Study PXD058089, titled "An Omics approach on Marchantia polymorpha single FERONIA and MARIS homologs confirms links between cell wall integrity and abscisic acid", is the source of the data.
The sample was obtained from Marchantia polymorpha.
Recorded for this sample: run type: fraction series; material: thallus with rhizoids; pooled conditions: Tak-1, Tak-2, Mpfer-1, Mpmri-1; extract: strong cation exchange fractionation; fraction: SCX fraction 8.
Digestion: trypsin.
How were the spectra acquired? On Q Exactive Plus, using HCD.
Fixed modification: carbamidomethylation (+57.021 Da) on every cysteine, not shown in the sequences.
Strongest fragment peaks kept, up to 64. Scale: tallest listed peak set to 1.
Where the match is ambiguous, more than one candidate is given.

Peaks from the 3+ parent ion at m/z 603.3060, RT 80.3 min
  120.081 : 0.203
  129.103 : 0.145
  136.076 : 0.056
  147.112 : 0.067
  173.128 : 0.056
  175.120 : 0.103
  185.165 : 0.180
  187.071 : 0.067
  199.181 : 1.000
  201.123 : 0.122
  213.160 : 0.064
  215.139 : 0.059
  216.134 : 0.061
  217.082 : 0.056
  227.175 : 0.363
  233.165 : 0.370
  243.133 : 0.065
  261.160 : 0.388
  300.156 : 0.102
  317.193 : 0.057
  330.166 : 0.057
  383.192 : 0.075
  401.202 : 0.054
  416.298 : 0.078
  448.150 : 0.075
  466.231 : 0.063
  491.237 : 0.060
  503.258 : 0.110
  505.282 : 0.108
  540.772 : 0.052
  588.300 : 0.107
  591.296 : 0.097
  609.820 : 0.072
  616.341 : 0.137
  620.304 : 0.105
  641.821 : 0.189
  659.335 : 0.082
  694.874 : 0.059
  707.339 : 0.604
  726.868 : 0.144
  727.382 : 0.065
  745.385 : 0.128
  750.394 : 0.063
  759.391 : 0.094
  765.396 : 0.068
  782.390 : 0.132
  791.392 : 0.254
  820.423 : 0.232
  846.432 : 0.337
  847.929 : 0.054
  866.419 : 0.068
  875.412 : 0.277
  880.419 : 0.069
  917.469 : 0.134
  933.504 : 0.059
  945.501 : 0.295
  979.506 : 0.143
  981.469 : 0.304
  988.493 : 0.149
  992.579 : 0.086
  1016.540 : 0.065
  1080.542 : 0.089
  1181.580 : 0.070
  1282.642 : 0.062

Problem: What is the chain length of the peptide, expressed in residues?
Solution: 17 residues in total.

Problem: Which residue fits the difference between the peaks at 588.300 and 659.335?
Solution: The peaks are 71.035 apart, matching alanine (A) with residue mass 71.037.

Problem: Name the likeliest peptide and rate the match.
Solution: SKESGVATDLLSDMNIK - 0.99

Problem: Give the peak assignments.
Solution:
129.103: y1-H2O
147.112: y1
216.134: b2
330.166: internal-TDL
401.202: internal-ATDL
448.150: internal-SDMN
505.282: y4
588.300: b6
620.304: y5
659.335: b7
707.339: y6
820.423: y7
875.412: b9
933.504: y8
988.493: b10

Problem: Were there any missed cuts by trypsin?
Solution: Count: 1. Location: after K2.

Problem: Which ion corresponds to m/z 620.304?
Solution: The peak at m/z 620.304 is the ion y5, which here means the last 5 residues (DMNIK), charge 1+.

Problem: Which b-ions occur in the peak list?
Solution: b2, b6, b7, b9 and b10.